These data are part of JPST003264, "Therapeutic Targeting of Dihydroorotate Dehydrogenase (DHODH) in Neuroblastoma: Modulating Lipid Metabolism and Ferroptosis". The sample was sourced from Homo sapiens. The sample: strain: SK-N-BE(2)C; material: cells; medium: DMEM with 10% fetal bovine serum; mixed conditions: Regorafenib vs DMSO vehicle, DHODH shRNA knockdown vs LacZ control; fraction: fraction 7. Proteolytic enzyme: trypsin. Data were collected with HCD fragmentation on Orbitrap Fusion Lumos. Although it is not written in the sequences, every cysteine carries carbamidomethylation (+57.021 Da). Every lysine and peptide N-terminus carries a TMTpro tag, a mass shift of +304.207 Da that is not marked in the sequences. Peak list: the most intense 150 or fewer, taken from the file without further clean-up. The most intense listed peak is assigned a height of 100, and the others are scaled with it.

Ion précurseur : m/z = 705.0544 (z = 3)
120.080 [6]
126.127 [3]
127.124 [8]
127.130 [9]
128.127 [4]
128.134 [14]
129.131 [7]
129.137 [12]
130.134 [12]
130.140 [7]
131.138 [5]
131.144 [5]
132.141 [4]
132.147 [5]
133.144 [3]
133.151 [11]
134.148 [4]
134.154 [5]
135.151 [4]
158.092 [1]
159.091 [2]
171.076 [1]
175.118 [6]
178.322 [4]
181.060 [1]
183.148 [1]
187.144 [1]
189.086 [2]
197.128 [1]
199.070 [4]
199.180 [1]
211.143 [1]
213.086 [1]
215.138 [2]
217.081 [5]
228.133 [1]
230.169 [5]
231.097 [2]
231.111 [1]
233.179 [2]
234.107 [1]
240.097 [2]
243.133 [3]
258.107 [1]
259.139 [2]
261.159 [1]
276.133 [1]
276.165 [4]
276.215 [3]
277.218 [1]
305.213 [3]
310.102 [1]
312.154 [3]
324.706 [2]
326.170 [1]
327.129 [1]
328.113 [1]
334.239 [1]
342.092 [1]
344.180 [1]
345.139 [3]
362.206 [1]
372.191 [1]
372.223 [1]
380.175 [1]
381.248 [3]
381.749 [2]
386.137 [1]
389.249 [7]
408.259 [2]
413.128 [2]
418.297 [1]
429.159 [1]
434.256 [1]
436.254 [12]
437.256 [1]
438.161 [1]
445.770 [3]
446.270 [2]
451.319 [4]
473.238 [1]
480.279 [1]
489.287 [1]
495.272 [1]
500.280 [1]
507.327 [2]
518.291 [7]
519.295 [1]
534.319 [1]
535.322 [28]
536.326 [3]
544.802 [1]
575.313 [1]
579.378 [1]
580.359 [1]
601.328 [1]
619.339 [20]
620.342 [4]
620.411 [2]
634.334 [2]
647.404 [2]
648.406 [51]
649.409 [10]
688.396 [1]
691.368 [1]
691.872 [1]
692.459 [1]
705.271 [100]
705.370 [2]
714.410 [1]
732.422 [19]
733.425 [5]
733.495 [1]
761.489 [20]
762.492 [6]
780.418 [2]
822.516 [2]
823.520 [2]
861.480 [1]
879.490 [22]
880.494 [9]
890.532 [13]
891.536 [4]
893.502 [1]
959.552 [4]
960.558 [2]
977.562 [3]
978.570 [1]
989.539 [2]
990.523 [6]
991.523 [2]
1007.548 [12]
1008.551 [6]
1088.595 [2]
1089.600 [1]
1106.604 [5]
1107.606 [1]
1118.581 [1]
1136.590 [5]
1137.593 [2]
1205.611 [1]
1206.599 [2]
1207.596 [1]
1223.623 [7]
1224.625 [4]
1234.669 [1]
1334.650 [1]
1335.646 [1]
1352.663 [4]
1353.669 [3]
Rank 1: MVLLESEQFLTELTR 0.99
Error: -2.3 ppm | Bonds covered: 14 of 14 | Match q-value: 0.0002 | Observed mass: 2112.141 Da | Order not fixed by the main ion series: none
Peak identities:
mz,ion
175.118,y1
276.165,y2
389.249,y3
518.291,y4
619.339,y5
732.422,y6
879.490,y7
1007.548,y8
1136.590,y9
1223.623,y10
1352.663,y11
436.254,b1
535.322,b2
648.406,b3
761.489,b4
890.532,b5
977.562,b6
1106.604,b7
1234.669,b8
158.092,y1-17
259.139,y2-17
372.223,y3-17
500.280,y4-18
601.328,y5-18
714.410,y6-18
861.480,y7-18
989.539,y8-18
990.523,y8-17
495.272,y8-18(2+)
1118.581,y9-18
1205.611,y10-18
1206.599,y10-17
1334.650,y11-18
959.552,b6-18
1088.595,b7-18
408.259,a1
507.327,a2
620.411,a3
733.495,a4
187.144,internal-LT-28
189.086,internal-ES-28
197.128,internal-LT-18
199.070,internal-ES-18
213.086,internal-TE-18
215.138,internal-LT
217.081,internal-ES
231.097,internal-TE
240.097,internal-EQ-18
243.133,internal-LE
258.107,internal-EQ
261.159,internal-FL
276.133,internal-QF
326.170,internal-LTE-18
327.129,internal-SEQ-18
344.180,internal-LTE
345.139,internal-SEQ
362.206,internal-FLT
120.080,imm(F)
305.213,cleaved tag
126.127,reporter ion
127.124,reporter ion
127.130,reporter ion
128.127,reporter ion
128.134,reporter ion
129.131,reporter ion
129.137,reporter ion
130.134,reporter ion
130.140,reporter ion
131.138,reporter ion
131.144,reporter ion
132.141,reporter ion
132.147,reporter ion
133.144,reporter ion
133.151,reporter ion
134.148,reporter ion
134.154,reporter ion
135.151,reporter ion
437.256,b1 isotope
519.295,y4 isotope
536.326,b2 isotope
620.342,y5 isotope
649.409,b3 isotope
733.425,y6 isotope
762.492,b4 isotope
880.494,y7 isotope
891.536,b5 isotope
960.558,b6-18 isotope
978.570,b6 isotope
991.523,y8-17 isotope
1008.551,y8 isotope
1089.600,b7-18 isotope
1107.606,b7 isotope
1137.593,y9 isotope
1207.596,y10-17 isotope
1224.625,y10 isotope
1335.646,y11-18 isotope
1353.669,y11 isotope